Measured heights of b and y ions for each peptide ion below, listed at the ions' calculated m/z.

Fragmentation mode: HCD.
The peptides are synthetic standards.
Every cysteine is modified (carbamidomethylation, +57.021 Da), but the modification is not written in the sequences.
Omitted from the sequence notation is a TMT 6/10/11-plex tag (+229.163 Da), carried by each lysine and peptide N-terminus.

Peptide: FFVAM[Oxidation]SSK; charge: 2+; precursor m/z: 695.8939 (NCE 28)
[
- 376.2757 → 0.24 "y1"
- 377.2386 → 1.00 "b1"
- 384.7098 → 0.02 "y5^2"
- 463.3078 → 0.28 "y2"
- 507.7782 → 0.02 "y7^2"
- 524.3070 → 0.67 "b2"
- 550.3398 → 0.39 "y3"
- 623.3754 → 0.67 "b3"
- 694.4125 → 0.31 "b4"
- 697.3752 → 0.14 "y4"
- 768.4123 → 0.27 "y5"
- 841.4479 → 0.06 "b5"
- 867.4807 → 0.11 "y6"
- 928.4800 → 0.03 "b6"
- 1014.5491 → 0.13 "y7"
]

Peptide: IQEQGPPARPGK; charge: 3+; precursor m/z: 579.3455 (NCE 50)
[
- 265.6786 → 0.03 "y3^2"
- 343.2543 → 0.69 "b1"
- 376.2757 → 0.31 "y1"
- 427.7741 → 0.02 "y6^2"
- 433.2972 → 0.27 "y2"
- 471.3128 → 0.60 "b2"
- 476.3005 → 0.05 "y7^2"
- 504.8112 → 0.03 "y8^2"
- 530.3500 → 1.00 "y3"
- 568.8405 → 0.02 "y9^2"
- 600.3555 → 0.48 "b3"
- 633.3618 → 0.02 "y10^2"
- 728.4140 → 0.31 "b4"
- 785.4355 → 0.46 "b5"
- 854.5410 → 0.07 "y6"
- 882.4882 → 0.03 "b6"
- 951.5937 → 0.06 "y7"
- 979.5410 → 0.05 "b7"
- 1008.6152 → 0.08 "y8"
- 1265.7163 → 0.02 "y10"
]

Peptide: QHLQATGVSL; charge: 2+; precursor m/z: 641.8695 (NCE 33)
[
- 110.0706 → 0.01 "imm. H"
- 132.1019 → 0.04 "y1"
- 219.1339 → 0.23 "y2"
- 318.2024 → 0.02 "y3"
- 358.2288 → 0.06 "b1"
- 404.2374 → 0.42 "b5^2"
- 454.7612 → 0.19 "b6^2"
- 476.2715 → 0.02 "y5"
- 483.2719 → 1.00 "b7^2"
- 495.2877 → 0.19 "b2"
- 532.8062 → 0.18 "b8^2"
- 576.3221 → 0.12 "b9^2"
- 608.3718 → 0.23 "b3"
- 736.4304 → 0.22 "b4"
- 807.4675 → 0.12 "b5"
- 908.5151 → 0.06 "b6"
- 965.5366 → 0.12 "b7"
- 1064.6050 → 0.06 "b8"
]

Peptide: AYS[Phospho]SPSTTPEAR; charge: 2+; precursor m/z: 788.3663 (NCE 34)
[
- 175.1190 → 0.44 "y1"
- 246.1561 → 1.00 "y2"
- 301.2073 → 0.67 "b1"
- 375.1987 → 0.01 "y3"
- 464.2707 → 0.37 "b2"
- 472.2514 → 0.28 "y4"
- 573.2991 → 0.10 "y5"
- 674.3468 → 0.06 "y6"
- 718.3010 → 0.02 "b4"
- 761.3788 → 0.04 "y7"
- 858.4316 → 0.31 "y8"
- 945.4636 → 0.27 "y9"
- 1330.5765 → 0.02 "b10"
- 1401.6136 → 0.01 "b11"
]

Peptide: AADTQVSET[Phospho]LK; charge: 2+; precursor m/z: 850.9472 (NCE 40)
[
- 301.2073 → 0.34 "b1"
- 372.2444 → 0.22 "b2"
- 376.2757 → 1.00 "y1"
- 487.2714 → 0.83 "b3"
- 489.3598 → 0.31 "y2"
- 588.3190 → 0.18 "b4"
- 670.3738 → 0.02 "y3"
- 716.3776 → 0.40 "b5"
- 815.4460 → 0.21 "b6"
- 902.4781 → 0.08 "b7"
- 1031.5206 → 0.06 "b8"
]

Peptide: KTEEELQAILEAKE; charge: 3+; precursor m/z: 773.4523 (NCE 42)
[
- 148.0604 → 0.01 "y1"
- 294.2177 → 0.03 "b1^2"
- 344.7415 → 0.03 "b2^2"
- 409.2628 → 0.17 "b3^2"
- 473.7841 → 0.29 "b4^2"
- 505.3183 → 0.22 "y2"
- 538.3054 → 1.00 "b5^2"
- 576.3555 → 0.36 "y3"
- 587.4281 → 0.09 "b1"
- 594.8475 → 0.43 "b6^2"
- 658.8768 → 0.72 "b7^2"
- 688.4758 → 0.01 "b2"
- 694.3953 → 0.24 "b8^2"
- 705.3980 → 0.29 "y4"
- 750.9373 → 0.02 "b9^2"
- 817.5184 → 0.05 "b3"
- 818.4821 → 0.29 "y5"
- 931.5662 → 0.09 "y6"
- 946.5610 → 0.07 "b4"
- 1002.6033 → 0.07 "y7"
- 1075.6035 → 0.14 "b5"
- 1130.6619 → 0.02 "y8"
- 1188.6876 → 0.08 "b6"
- 1316.7462 → 0.05 "b7"
- 1387.7833 → 0.03 "b8"
]

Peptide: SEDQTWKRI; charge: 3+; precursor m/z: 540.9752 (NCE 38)
[
- 288.2030 → 0.03 "y2"
- 317.2022 → 0.04 "b1"
- 416.2737 → 0.03 "y4^2"
- 446.2448 → 0.12 "b2"
- 466.7976 → 0.04 "y5^2"
- 530.8269 → 1.00 "y6^2"
- 561.2718 → 0.96 "b3"
- 588.3403 → 0.12 "y7^2"
- 652.8616 → 0.05 "y8^2"
- 667.3613 → 0.17 "b7^2"
- 689.3303 → 0.14 "b4"
- 790.3781 → 0.09 "b5"
- 976.4573 → 0.02 "b6"
]

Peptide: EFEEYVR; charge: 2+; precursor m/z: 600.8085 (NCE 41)
[
- 175.1190 → 1.00 "y1"
- 274.1874 → 0.10 "y2"
- 359.2128 → 0.36 "b1"
- 437.2507 → 0.30 "y3"
- 506.2812 → 0.22 "b2"
- 566.2933 → 0.22 "y4"
- 635.3238 → 0.51 "b3"
- 695.3359 → 0.06 "y5"
- 764.3664 → 0.86 "b4"
- 842.4043 → 0.22 "y6"
- 927.4297 → 0.20 "b5"
]

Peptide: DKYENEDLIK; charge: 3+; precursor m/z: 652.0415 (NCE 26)
[
- 345.1971 → 0.10 "b1"
- 351.7312 → 0.04 "b2^2"
- 376.2757 → 0.23 "y1"
- 433.2628 → 0.04 "b3^2"
- 489.3598 → 0.17 "y2"
- 497.7841 → 0.27 "b4^2"
- 554.8056 → 0.11 "b5^2"
- 602.4438 → 0.38 "y3"
- 619.3269 → 0.30 "b6^2"
- 676.8403 → 1.00 "b7^2"
- 717.4708 → 0.16 "y4"
- 733.3824 → 0.38 "b8^2"
- 789.9244 → 0.23 "b9^2"
- 805.4637 → 0.17 "y9^2"
- 846.5134 → 0.04 "y5"
- 960.5563 → 0.12 "y6"
- 994.5610 → 0.02 "b4"
- 1089.5989 → 0.02 "y7"
- 1252.6622 → 0.02 "y8"
]

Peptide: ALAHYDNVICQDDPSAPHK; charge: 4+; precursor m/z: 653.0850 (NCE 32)
[
- 257.1710 → 0.51 "y2^2"
- 301.2073 → 0.15 "b1"
- 305.6974 → 0.44 "y3^2"
- 311.6974 → 0.43 "b4^2"
- 341.2159 → 0.06 "y4^2"
- 376.2757 → 0.94 "y1"
- 384.7319 → 0.05 "y5^2"
- 393.2290 → 0.11 "b5^2"
- 414.2914 → 0.30 "b2"
- 433.2583 → 0.22 "y6^2"
- 450.7425 → 0.66 "b6^2"
- 485.3285 → 0.92 "b3"
- 490.7718 → 0.01 "y7^2"
- 507.7639 → 0.82 "b7^2"
- 513.3347 → 0.46 "y2"
- 548.2852 → 0.06 "y8^2"
- 557.2982 → 0.45 "b8^2"
- 610.3874 → 1.00 "y3"
- 613.8402 → 0.06 "b9^2"
- 622.3874 → 0.41 "b4"
- 681.4245 → 0.10 "y4"
- 692.3298 → 0.04 "y10^2"
- 768.4565 → 0.07 "y5"
- 785.4507 → 0.06 "b5"
- 815.3983 → 0.04 "b12^2"
- 865.5093 → 0.29 "y6"
- 872.9117 → 0.03 "b13^2"
- 900.4777 → 0.17 "b6"
- 980.5363 → 0.05 "y7"
- 1014.5206 → 0.13 "b7"
- 1095.5632 → 0.04 "y8"
- 1113.5890 → 0.09 "b8"
- 1226.6731 → 0.06 "b9"
]

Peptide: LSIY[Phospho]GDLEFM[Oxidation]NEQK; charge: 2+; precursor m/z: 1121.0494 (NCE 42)
[
- 343.2543 → 0.88 "b1"
- 376.2757 → 0.76 "y1"
- 430.2863 → 1.00 "b2"
- 504.3343 → 0.39 "y2"
- 543.3704 → 0.39 "b3"
- 633.3769 → 0.18 "y3"
- 747.4199 → 0.22 "y4"
- 786.4000 → 0.13 "b4"
- 843.4215 → 0.07 "b5"
- 958.4484 → 0.52 "b6"
- 1071.5325 → 0.19 "b7"
- 1200.5751 → 0.20 "b8"
]

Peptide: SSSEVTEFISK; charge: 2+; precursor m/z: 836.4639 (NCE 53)
[
- 317.2022 → 0.54 "b1"
- 376.2757 → 0.11 "y1"
- 404.2343 → 0.47 "b2"
- 491.2663 → 0.50 "b3"
- 576.3918 → 0.03 "y3"
- 620.3089 → 1.00 "b4"
- 719.3773 → 0.25 "b5"
- 723.4603 → 0.02 "y4"
- 820.4250 → 0.13 "b6"
- 949.4676 → 0.07 "b7"
]

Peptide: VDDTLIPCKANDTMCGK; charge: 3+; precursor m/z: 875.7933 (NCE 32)
[
- 329.2386 → 0.10 "b1"
- 376.2757 → 0.10 "y1"
- 433.2972 → 0.08 "y2"
- 444.2656 → 0.16 "b2"
- 559.2925 → 0.35 "b3"
- 593.3278 → 0.07 "y3"
- 660.3402 → 0.11 "b4"
- 724.3683 → 0.03 "y4"
- 741.8941 → 0.05 "y9^2"
- 750.9285 → 0.07 "b9^2"
- 773.4243 → 0.27 "b5"
- 786.4470 → 0.10 "b10^2"
- 825.4160 → 0.28 "y5"
- 843.4684 → 0.11 "b11^2"
- 870.4358 → 1.00 "y11^2"
- 886.5083 → 0.39 "b6"
- 900.9819 → 0.31 "b12^2"
- 926.9778 → 0.05 "y12^2"
- 940.4429 → 0.05 "y6"
- 1034.0437 → 0.13 "y14^2"
- 1091.5571 → 0.08 "y15^2"
- 1125.5229 → 0.04 "y8"
]

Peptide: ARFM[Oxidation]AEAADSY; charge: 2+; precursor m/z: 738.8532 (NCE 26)
[
- 182.0812 → 0.10 "y1"
- 269.1132 → 0.14 "y2"
- 301.2073 → 0.01 "b1"
- 384.1401 → 0.02 "y3"
- 455.1772 → 0.01 "y4"
- 457.3084 → 0.02 "b2"
- 476.2496 → 0.10 "b6^2"
- 511.7682 → 0.07 "b7^2"
- 526.2144 → 0.02 "y5"
- 547.2867 → 0.11 "b8^2"
- 604.8002 → 1.00 "b9^2"
- 648.3162 → 0.29 "b10^2"
- 751.4122 → 0.01 "b4"
- 951.4919 → 0.03 "b6"
- 1022.5291 → 0.03 "b7"
- 1093.5662 → 0.04 "b8"
- 1208.5931 → 0.05 "b9"
- 1295.6251 → 0.02 "b10"
]